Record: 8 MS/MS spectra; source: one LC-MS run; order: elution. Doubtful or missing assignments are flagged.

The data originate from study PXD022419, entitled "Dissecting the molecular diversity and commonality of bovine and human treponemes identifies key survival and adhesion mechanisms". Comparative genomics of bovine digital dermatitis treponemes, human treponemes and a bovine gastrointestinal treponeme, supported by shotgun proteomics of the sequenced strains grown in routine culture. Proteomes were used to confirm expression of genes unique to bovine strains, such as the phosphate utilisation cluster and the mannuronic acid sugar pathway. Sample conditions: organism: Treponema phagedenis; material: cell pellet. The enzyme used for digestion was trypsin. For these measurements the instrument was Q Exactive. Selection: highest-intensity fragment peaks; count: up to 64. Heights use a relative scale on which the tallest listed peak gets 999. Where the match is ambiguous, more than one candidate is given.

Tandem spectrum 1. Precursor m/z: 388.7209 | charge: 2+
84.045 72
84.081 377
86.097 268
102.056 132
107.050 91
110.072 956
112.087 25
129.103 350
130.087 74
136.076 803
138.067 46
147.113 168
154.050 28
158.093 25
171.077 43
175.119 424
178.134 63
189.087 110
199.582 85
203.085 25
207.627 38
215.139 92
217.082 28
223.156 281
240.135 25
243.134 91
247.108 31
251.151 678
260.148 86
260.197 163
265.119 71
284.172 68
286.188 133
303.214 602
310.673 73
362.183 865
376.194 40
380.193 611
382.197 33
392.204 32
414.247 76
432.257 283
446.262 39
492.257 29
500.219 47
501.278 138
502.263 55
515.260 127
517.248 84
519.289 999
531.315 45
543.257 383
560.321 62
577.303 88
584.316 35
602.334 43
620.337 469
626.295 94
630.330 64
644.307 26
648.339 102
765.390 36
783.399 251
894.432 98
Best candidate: KAMADIK (fairly high)
Precursor error: +1.3 ppm; Backbone bonds with an ion: 5 of 6; Protein match: Basic membrane protein (tpn39b, A0A0B7GTT8); Order taken from the database: A4-D5
Labelled peaks: [(147.11, "y1"), (260.20, "y2"), (446.26, "y4"), (577.30, "y5"), (648.34, "y6"), (517.25, "b5"), (630.33, "b6"), (129.10, "y1-18"), (130.09, "y1-17"), (500.22, "b5-17"), (602.33, "a6"), (84.08, "imm. K-17"), (86.10, "imm. L/I")]
Likely also present: HLEYTSEKR [z=3] - y1 175.12, b2 251.15, y2 303.21, b3 380.19, y3 432.26, y4 519.29, b4 543.26, y5 620.34, b5 644.31, y6 783.40

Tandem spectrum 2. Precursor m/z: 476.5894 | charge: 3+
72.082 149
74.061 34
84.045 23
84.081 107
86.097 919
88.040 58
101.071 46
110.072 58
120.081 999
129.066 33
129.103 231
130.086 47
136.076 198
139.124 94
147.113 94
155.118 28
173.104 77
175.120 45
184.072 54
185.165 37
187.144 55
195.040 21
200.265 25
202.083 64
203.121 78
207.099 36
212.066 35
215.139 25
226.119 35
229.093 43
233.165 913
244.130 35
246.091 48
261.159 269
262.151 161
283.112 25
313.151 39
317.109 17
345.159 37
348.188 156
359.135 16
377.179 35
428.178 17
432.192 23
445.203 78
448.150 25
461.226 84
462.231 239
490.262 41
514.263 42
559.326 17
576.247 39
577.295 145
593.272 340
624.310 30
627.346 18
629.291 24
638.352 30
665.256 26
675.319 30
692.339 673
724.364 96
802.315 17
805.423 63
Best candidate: KAGAADLYYTQVK (medium)
Labelled peaks: [(147.11, "y1"), (74.06, "y1^2"), (638.35, "y5"), (514.26, "b6"), (627.35, "b7"), (129.10, "y1-18"), (130.09, "y1-17"), (577.30, "y10-18^2"), (120.08, "b3-18^2"), (72.08, "imm. V"), (84.05, "imm. Q-17"), (84.08, "imm. K-17"), (86.10, "imm. L/I"), (88.04, "imm. D"), (101.07, "imm. Q"), (136.08, "imm. Y")]
Likely also present: FIVMNSNK [z=2] - b2 261.16, y3 348.19, y4 462.23, y5 593.27, y6 692.34, y7 805.42

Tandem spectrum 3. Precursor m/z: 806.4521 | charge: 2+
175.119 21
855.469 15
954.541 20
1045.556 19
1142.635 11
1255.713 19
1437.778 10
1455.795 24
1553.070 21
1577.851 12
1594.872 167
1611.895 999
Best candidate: RAELNASLVAQNVAR (fairly high)
Precursor error: +2.7 ppm; Backbone bonds with an ion: 6 of 14; Order taken from the database: A2-E3, N5-L8, A10-A14
Labelled peaks: [(175.12, "y1"), (1142.64, "y11"), (1255.71, "y12"), (1455.80, "y14"), (855.47, "b8"), (954.54, "b9"), (1437.78, "b14"), (1611.90, "p")]

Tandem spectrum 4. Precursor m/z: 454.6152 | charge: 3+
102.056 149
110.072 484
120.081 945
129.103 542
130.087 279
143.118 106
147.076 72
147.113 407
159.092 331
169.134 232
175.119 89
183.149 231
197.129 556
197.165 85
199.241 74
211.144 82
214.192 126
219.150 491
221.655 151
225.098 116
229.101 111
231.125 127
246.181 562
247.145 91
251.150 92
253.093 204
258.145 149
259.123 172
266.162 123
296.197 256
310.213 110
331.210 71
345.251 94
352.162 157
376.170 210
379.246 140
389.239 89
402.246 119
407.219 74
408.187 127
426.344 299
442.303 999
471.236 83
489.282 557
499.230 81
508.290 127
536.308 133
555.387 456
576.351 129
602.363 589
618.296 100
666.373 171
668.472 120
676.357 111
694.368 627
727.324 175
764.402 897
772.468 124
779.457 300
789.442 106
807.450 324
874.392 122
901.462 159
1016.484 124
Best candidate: KHIEWILPVVK (high)
Precursor error: +0.5 ppm; Backbone bonds with an ion: 9 of 10; Protein match: tRNA N6-adenosine threonylcarbamoyltransferase (tsaD, A0A0B7GW34); Order taken from the database: K1-H2
Labelled peaks: [(147.11, "y1"), (246.18, "y2"), (345.25, "y3"), (442.30, "y4"), (221.66, "y4^2"), (555.39, "y5"), (668.47, "y6"), (266.16, "b2"), (379.25, "b3"), (508.29, "b4"), (694.37, "b5"), (807.45, "b6"), (129.10, "y1-18"), (130.09, "y1-17"), (676.36, "b5-18"), (789.44, "b6-18"), (666.37, "a5"), (779.46, "a6"), (296.20, "internal PVV"), (310.21, "internal LPV"), (102.06, "imm. E"), (110.07, "imm. H"), (159.09, "imm. W")]

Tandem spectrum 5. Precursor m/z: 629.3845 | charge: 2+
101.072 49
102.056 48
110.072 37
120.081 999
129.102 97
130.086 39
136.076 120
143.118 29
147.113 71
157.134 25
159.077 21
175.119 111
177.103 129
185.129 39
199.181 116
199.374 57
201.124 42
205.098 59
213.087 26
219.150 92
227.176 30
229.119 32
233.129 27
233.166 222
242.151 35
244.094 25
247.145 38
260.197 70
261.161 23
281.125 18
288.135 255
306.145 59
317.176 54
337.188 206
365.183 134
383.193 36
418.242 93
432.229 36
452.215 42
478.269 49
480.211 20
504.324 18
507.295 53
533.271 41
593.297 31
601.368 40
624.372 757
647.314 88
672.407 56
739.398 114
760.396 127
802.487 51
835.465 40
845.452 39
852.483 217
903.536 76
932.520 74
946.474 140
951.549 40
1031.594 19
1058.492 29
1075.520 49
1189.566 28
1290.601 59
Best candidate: LIQTGIQLLMK (fairly high)
Precursor error: +1.4 ppm; Backbone bonds with an ion: 5 of 10; Protein match: S-methyl-5-thioribose kinase (mtnK, A0A0B7GTS0); Order taken from the database: G5-Q7, L8-M10
Labelled peaks: [(147.11, "y1"), (504.32, "y4"), (802.49, "y7"), (903.54, "y8"), (1031.59, "y9"), (227.18, "b2"), (129.10, "y1-18"), (130.09, "y1-17"), (507.30, "y9-18^2"), (199.18, "a2"), (101.07, "imm. Q")]

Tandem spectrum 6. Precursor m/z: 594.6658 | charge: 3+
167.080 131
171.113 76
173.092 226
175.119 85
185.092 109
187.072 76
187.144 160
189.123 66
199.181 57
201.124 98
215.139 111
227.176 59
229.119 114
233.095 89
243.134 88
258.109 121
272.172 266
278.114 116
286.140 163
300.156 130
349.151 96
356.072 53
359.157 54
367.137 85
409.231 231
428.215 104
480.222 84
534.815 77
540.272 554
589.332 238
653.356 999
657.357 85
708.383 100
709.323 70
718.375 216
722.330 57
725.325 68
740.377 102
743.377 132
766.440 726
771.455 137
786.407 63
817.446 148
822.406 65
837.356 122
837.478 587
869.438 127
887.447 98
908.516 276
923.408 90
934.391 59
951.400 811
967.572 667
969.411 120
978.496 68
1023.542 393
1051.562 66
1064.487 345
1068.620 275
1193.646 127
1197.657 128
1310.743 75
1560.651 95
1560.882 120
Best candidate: TAADILETPVHNIFIK (fairly high)
Precursor error: +1.8 ppm; Backbone bonds with an ion: 7 of 15; Protein match: Methyltransferase domain-containing protein (FUT82_05555, A0A0B7GXA0); Order taken from the database: T1-A2, A3-D4, P9-V10, H11-K16
Labelled peaks: [(771.46, "y6"), (967.57, "y8"), (1068.62, "y9"), (534.82, "y9^2"), (1197.66, "y10"), (1310.74, "y11"), (173.09, "b2"), (359.16, "b4")]
Likely also present: EMTQLHDNIVGLDAAILMHPR [z=4] - y1 175.12, y2 272.17, y3 409.23, y4 540.27, y5 653.36, y6 766.44, y7 837.48, y8 908.52, b8 969.41, y9 1023.54, y11 1193.65

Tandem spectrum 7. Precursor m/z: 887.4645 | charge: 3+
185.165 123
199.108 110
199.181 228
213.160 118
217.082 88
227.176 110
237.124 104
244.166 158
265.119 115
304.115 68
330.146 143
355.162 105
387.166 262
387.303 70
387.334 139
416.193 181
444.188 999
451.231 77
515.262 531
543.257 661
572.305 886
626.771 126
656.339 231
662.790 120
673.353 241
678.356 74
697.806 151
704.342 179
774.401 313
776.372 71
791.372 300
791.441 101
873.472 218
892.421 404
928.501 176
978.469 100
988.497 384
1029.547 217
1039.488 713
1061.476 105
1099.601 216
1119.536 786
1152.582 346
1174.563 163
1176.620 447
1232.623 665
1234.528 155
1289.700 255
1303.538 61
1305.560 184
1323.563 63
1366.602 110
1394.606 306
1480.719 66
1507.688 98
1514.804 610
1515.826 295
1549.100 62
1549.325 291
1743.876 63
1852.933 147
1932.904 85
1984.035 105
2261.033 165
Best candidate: LISESFIQNNPQIFTHLNFELR (fairly high)
Precursor error: -1.6 ppm; Backbone bonds with an ion: 9 of 21; Protein match: DUF2156 domain-containing protein (FUT82_09750, A0A0B7GVK1); Order taken from the database: S3-F6, I7-N10, P11-Q12, N18-R22
Labelled peaks: [(678.36, "y5"), (791.44, "y6"), (928.50, "y7"), (1029.55, "y8"), (1176.62, "y9"), (1289.70, "y10"), (1514.80, "y12"), (1984.04, "y16"), (227.18, "b2"), (1852.93, "b16-17"), (199.18, "a2")]

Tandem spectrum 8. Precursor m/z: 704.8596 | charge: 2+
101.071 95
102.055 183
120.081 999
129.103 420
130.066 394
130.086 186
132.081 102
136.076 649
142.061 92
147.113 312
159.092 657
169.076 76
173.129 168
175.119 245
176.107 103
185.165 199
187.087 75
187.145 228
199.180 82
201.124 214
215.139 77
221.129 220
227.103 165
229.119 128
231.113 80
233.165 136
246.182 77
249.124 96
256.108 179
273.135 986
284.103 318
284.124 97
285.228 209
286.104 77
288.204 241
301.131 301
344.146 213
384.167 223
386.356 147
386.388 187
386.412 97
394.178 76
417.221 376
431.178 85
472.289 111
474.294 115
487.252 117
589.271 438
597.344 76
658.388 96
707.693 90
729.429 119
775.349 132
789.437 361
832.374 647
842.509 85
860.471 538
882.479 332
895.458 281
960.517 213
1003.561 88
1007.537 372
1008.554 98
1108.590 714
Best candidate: NWTFASLDDLVK (high)
Precursor error: +0.9 ppm; Backbone bonds with an ion: 7 of 11; Order taken from the database: N1-W2, S6-D8, D9-L10
Labelled peaks: [(147.11, "y1"), (246.18, "y2"), (474.29, "y4"), (789.44, "y7"), (860.47, "y8"), (1007.54, "y9"), (1108.59, "y10"), (301.13, "b2"), (129.10, "y1-18"), (130.09, "y1-17"), (284.10, "b2-17"), (384.17, "b3-18"), (273.14, "a2"), (173.13, "internal SL-28"), (201.12, "internal SL"), (221.13, "internal TF-28"), (229.12, "internal LD"), (231.11, "internal TF-18"), (249.12, "internal TF"), (344.15, "internal LDD"), (431.18, "internal SLDD"), (120.08, "imm. F"), (159.09, "imm. W")]